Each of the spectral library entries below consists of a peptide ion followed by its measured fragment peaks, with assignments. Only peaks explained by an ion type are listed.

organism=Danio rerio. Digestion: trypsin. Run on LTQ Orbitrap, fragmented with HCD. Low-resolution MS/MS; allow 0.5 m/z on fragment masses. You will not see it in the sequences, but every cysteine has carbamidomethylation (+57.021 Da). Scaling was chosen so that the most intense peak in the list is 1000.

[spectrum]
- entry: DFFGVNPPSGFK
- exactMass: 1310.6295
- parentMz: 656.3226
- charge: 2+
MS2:
120.25=94 <imm F>
147.18=72 <y1>
235.12=476 <a2>
263.11=307 <b2>
410.14=94 <b3>
423.23=67 <y8++>
467.25=195 <b4>
535.21=155 <y5>
614.36=70 <y6-H2O>
632.36=1000 <y6>
633.43=215 <y6 iso1>
647.46=63 <p-H2O++>
729.38=102 <y7-NH3>
746.30=485 <y7>
747.26=112 <y7 iso1>
845.41=98 <y8>
902.38=526 <y9>
903.41=118 <y9 iso1>
1049.54=187 <y10>
1050.65=88 <y10 iso1>
Confidence in the match: 99%

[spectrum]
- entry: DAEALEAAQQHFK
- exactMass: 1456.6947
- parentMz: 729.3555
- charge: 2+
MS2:
147.20=318 <y1>
187.05=519 <b2>
294.26=215 <y2>
316.21=1000 <b3>
387.10=668 <b4>
388.19=224 <b4 iso1>
431.28=288 <y3>
500.18=407 <b5>
758.29=483 <y6>
812.32=172 <y7-NH3>
829.38=577 <y7>
941.47=250 <y8-NH3>
958.40=825 <y8>
1071.61=410 <y9>
1072.58=305 <y9 iso1>
1142.64=188 <y10>
Confidence in the match: 99%

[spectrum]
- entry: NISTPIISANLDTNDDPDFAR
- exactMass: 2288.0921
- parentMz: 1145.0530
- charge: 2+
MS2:
200.13=421 <a2>
211.05=226 <b2-NH3>
228.16=674 <b2>
297.19=134 <b3-H2O>
393.29=136 <y3>
398.19=235 <b4-H2O>
605.36=1000 <y5>
606.37=165 <y5 iso1>
703.40=143 <y6-NH3>
720.23=334 <y6>
721.20=191 <y6 iso1>
817.34=105 <y7-H2O>
937.73=290 <y17++>
1050.46=284 <y9>
1051.34=173 <y9 iso1>
1165.47=253 <y10>
1166.58=184 <y10 iso1>
1278.54=119 <y11>
1375.62=87 <y12-NH3>
1392.38=179 <y12>
1463.75=132 <y13>
1550.53=249 <y14>
1551.71=384 <b15-H2O>
1552.57=188 <b15-H2O iso1>
Confidence in the match: 99%